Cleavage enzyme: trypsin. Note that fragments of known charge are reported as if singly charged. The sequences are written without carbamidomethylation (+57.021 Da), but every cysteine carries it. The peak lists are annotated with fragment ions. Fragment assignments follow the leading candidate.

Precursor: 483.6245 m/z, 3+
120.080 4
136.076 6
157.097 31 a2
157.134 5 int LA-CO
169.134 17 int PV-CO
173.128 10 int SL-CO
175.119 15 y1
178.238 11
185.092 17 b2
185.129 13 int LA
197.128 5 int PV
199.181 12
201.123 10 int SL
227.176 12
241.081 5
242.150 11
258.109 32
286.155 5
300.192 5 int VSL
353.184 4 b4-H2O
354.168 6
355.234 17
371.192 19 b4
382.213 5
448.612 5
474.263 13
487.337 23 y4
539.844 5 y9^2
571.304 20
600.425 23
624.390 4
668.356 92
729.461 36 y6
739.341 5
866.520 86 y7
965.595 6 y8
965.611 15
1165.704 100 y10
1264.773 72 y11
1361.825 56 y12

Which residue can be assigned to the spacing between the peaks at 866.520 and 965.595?
Subtraction gives 99.075, which matches the residue mass of valine (V) (99.068).

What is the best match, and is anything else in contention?
SPVSLVHELALKR
How sure: 99%

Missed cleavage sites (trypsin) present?
1 missed, following K12.

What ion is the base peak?
Ion y10 is the peak at m/z 1165.704: the last 10 residues (SLVHELALKR), charge 1+.